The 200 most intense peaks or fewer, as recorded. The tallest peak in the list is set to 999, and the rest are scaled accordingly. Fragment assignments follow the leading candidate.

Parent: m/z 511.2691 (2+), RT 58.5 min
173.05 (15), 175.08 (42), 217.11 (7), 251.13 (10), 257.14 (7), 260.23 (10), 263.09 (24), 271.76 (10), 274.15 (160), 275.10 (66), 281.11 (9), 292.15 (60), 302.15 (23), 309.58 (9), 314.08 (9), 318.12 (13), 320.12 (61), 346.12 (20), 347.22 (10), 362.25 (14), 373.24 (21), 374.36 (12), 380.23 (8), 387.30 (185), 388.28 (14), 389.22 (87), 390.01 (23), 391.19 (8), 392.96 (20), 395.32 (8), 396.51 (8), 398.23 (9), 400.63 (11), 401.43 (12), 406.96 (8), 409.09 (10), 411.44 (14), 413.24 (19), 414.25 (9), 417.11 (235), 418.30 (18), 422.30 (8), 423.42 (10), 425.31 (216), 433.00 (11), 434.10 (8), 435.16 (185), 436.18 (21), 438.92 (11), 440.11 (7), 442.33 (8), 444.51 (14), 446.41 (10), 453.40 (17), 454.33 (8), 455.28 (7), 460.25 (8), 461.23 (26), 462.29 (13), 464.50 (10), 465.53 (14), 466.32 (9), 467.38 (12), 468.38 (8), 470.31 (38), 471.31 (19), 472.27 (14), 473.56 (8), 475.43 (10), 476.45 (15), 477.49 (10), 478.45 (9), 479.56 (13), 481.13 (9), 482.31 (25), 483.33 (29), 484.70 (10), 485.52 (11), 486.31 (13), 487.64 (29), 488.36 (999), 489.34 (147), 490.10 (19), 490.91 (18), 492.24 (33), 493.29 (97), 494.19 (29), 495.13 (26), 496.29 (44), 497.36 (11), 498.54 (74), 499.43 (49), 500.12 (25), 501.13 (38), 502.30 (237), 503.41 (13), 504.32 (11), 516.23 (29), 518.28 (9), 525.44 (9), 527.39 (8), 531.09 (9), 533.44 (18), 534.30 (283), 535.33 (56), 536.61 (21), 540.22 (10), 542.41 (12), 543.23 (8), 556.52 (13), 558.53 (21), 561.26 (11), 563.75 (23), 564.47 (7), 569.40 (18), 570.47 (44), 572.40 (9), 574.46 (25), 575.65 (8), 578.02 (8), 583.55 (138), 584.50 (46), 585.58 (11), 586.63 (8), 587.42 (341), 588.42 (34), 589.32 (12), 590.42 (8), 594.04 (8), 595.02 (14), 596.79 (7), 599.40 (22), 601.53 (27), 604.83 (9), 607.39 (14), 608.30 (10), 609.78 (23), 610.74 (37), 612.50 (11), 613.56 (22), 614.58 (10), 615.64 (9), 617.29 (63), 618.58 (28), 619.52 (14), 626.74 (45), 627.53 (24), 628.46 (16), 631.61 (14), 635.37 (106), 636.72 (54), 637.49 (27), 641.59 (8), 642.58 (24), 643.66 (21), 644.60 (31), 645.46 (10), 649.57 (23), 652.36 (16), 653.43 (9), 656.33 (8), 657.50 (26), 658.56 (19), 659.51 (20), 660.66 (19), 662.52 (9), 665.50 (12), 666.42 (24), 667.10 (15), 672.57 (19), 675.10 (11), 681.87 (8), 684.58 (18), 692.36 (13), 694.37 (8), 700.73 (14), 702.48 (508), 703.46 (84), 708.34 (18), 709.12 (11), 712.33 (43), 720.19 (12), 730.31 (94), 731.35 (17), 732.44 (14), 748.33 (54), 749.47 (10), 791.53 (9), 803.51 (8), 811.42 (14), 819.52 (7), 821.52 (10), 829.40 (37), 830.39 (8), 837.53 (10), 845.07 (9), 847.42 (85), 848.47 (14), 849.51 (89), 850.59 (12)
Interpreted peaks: 488.36: y4, 702.48: y6, 587.42: y5, 534.30: b5, 502.30: precursor-H2O 2+, 417.11: b4-H2O, 425.31: y7 2+, 387.30: y3, 435.16: b4, 274.15: y2, 489.34: y4 13C, 635.37: b6, 730.31: b7-H2O, 849.51: y7, 847.42: b8, 703.46: y6 13C, 617.29: b6-H2O, 320.12: b3, 292.15: a3, 535.33: b5 13C, 748.33: b7, 175.08: y1, 470.31: y4-H2O, 829.40: b8-H2O, 588.42: y5 13C, 516.23: b5-H2O, 302.15: b3-H2O, 436.18: b4 13C, 418.30: b4-H2O 13C, 731.35: b7-H2O 13C, 388.28: y3 13C, 848.47: b8 13C, 850.59: y7 13C, 749.47: b7 13C, 830.39: b8-H2O 13C
Best hit: N[+0.9840]GFDVTIVR
Match confidence: 99%
Molecular formula: C45H72N12O15
Bonds covered: 7 of 8
Protein's organism: Butyrivibrio fibrisolvens
Observed mass: 1020.524 Da
Residues the ladder does not order: N1-G2

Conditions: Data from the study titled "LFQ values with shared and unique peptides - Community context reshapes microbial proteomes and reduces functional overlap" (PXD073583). Cell pellets sonicated, proteins separated by SDS-PAGE with in-gel digestion, or S-Trap plus basic pH reversed-phase fractionation for pairwise pellets; supernatants enriched with StrataClean beads then gel. C18 nanoLC, CID data-dependent MS/MS on LTQ Orbitrap, Velos Pro or Elite. Conditions of this sample: medium: YCFA medium. Protease for the digest: trypsin. Fragmented using CID. The fragment scans are low resolution (about ±0.5 m/z).